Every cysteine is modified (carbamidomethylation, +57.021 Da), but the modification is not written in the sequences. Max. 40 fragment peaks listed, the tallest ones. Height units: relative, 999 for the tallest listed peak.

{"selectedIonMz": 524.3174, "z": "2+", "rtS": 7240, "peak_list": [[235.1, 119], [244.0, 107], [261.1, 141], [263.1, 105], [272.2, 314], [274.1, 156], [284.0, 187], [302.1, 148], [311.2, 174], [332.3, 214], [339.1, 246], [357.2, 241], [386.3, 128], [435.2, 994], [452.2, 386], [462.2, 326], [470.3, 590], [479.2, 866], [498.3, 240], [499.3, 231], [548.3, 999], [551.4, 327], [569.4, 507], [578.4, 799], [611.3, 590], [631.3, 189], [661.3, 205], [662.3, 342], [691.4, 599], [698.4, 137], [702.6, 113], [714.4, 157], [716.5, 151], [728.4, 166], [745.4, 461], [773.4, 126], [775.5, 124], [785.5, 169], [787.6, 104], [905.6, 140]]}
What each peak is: b3 (244.0) | y2 (261.1) | y3 (332.3) | b4-H2O (339.1) | b4 (357.2) | b5 (470.3) | y4 (479.2) | b6-H2O (551.4) | b6 (569.4) | y5 (578.4) | y6 (691.4) | b7-H2O (698.4) | b7 (716.5) | b8 (787.6) | y8 (905.6)
Best hit: AATLLVFANK
Match confidence: near certain
Monoisotopic mass: 1046.6124 Da; Intensity explained: 42%; Backbone bonds with an ion: 7 of 9; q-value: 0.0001; Protein: ADP-ribosylation factor (CGC20_2745, A0A3S7X4X3); Location: 114-123; Taxon: Leishmania donovani; Observed mass: 1046.620 Da; Stretches of unproven order: N9-K10

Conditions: The analysed material came from Leishmania donovani. Sample conditions: strain: HU3; material: promastigote cells; time: mid-logarithmic growth phase; medium: RPMI with 10% fetal bovine serum and hemin. The peptides come from proteins digested with trypsin. The instrument in this experiment was LTQ Orbitrap Velos. Fragment m/z values are accurate only to about 0.5.